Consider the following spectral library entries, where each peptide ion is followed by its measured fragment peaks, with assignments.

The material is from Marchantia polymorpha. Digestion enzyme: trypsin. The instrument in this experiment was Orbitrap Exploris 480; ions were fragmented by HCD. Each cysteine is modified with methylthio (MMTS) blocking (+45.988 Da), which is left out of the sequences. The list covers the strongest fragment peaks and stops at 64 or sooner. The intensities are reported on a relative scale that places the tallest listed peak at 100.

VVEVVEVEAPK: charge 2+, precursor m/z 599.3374
120.080 3
129.054 5
129.102 10 y1-H2O
130.086 3 y1-NH3
131.070 15
141.102 3 int(AP-CO)
143.081 4
147.112 7 y1
149.080 10
169.097 4 int(AP)
171.149 100 a2
183.112 5
199.144 54 b2
201.086 4 int(EA)
201.123 21 int(VE-CO)
205.107 4
211.107 3 int(VE-H2O)
223.117 4
226.154 5 y2-H2O
229.118 28 int(VE)
244.165 32 y2
282.180 4
300.155 5 int(VEA)
300.191 6 a3
310.175 5 b3-H2O
312.154 2
315.202 18 y3
328.186 37 b3
358.159 5 int(EVE)
383.191 3
399.223 2
399.259 4 a4
401.203 3
411.218 2
426.233 3 y4-H2O
427.253 7 b4
429.197 6 int(EVEA)
429.233 3
439.217 4
444.244 12 y4
457.228 14 int(EVVE)
472.276 3
482.260 3
500.270 5 y9 2+
528.262 7
538.284 3
543.312 13 y5
556.296 8
586.269 3
627.331 3
654.344 3 y6-H2O
657.302 4
672.354 24 y6
685.338 6
726.865 5
727.365 6
756.374 4
771.422 35 y7
791.403 3
810.910 2
870.490 24 y8
981.523 5 y9-H2O
999.533 47 y9
1098.604 5 y10
Est. probability: 99%

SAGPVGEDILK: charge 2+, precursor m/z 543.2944
120.081 4
127.086 36 int(GP-CO)
129.065 3 int(AG)
129.102 13 y1-H2O
130.086 10 y1-NH3
131.070 3
131.081 52 a2
136.075 3
147.112 19 y1
148.060 3
155.081 46 int(GP)
159.076 31 b2
169.133 25 int(PV-CO)
185.165 5
197.128 10 int(PV)
198.087 3 b3-H2O
199.107 5
201.123 4 int(DI-CO)
203.066 3
205.099 3
213.159 5
216.097 30 b3
226.155 11
227.102 8
229.118 13 int(DI)
254.149 9 int(GPV)
260.196 14 y2
272.171 8
298.139 4
302.098 7 int(GED)
313.114 7
315.166 11
316.150 3
331.124 11
333.176 4
373.280 7 y3
383.192 3 int(PVGE)
387.187 5
415.182 9 int(GEDI)
426.197 8
427.241 4
430.192 6
435.749 35 y8 2+
444.208 6
455.748 3 y9-NH3 2+
464.260 7 y9 2+
486.255 3
488.307 9 y4
498.218 8 int(PVGED)
500.270 3
514.297 5
528.265 4
555.239 4
570.286 4
611.302 5 int(PVGEDI)
617.349 5 y5
627.383 8
668.323 5
674.370 100 y6
756.424 8
773.438 48 y7
853.476 10
870.491 16 y8
927.512 30 y9
Est. probability: 99%

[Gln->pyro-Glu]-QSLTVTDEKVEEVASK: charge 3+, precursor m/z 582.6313
120.081 8
128.107 6
129.055 8
129.102 87 y1-H2O
130.086 19 y1-NH3
131.070 22
136.075 18
147.113 34 y1
149.081 16
155.118 8
171.076 12 a2
171.113 6 int(VA)
173.128 76 int(SL-CO)
187.144 21 int(LT-CO)
189.087 9 int(TD-CO)
197.128 18 int(LT-H2O)
201.123 32 int(SL)
215.139 18 int(LT)
216.133 13 y2-H2O
217.082 27 int(TD)
234.145 51 y2
240.134 27
245.077 7 int(DE)
258.145 9 y5-H2O 2+
266.150 15
284.160 12 a3
294.144 10 b3-H2O
305.181 34 y3
312.155 15 b3
346.124 14 int(TDE)
358.161 9 int(VEE)
385.208 8 a4
395.192 96 b4-H2O
404.250 19 y4
413.202 60 b4
445.254 13 y8 2+
466.265 15
494.263 12 b5-H2O
500.769 22 y9-H2O 2+
509.773 25 y9 2+
533.292 18 y5
567.286 29 y10 2+
573.287 12
608.803 12 y11-H2O 2+
617.811 100 y11 2+
633.296 8
644.326 7 y6-H2O
658.343 8 y12-H2O 2+
662.335 48 y6
667.345 40 y12 2+
717.869 23 y13 2+
718.369 27 y13 2+ 13C
743.395 7 y7-H2O
761.403 63 y7
831.368 10
889.497 22 y8
930.441 13
1001.470 10
1003.473 7
1004.477 7
1005.455 16
1018.542 17 y9
1133.566 11 y10
1234.617 16 y11
Est. probability: 99%

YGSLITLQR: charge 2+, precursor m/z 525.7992
120.081 6
129.054 2
129.102 4
130.086 2
131.070 4
136.075 100 immonium Y
143.118 7
145.061 2 int(GS)
147.113 4
148.075 6
149.081 3
155.118 4
158.092 2 y1-NH3
171.112 1
173.128 12 int(SL-CO)
175.119 15 y1
183.149 3
187.144 2 int(IT-CO)
191.118 2
193.097 10 a2
199.180 3 int(LI-CO)
201.123 5 int(SL)
212.138 2
215.138 3 int(IT)
216.097 2
221.092 32 b2
227.175 1 int(LI)
240.134 6 int(GSL-H2O)
242.149 2 int(LQ)
258.144 4 int(GSL)
262.118 1
263.101 2
269.125 2
280.129 2 a3
286.151 8 y2-NH3
290.113 18 b3-H2O
296.196 1
303.177 6 y2
308.123 24 b3
310.212 1
373.208 2
375.201 7
376.185 3
393.213 6 a4
399.235 2 y3-NH3
403.197 6 b4-H2O
416.261 10 y3
421.209 2 b4
473.282 2
500.281 3 y4-NH3
517.308 64 y4
612.384 2 y5-H2O
613.365 2 y5-NH3
624.305 1
625.306 2
630.392 64 y5
644.310 2
716.350 2
743.476 21 y6
812.499 1 y7-H2O
830.508 27 y7
869.519 6 y8-H2O
879.412 2
887.529 46 y8
Est. probability: 99%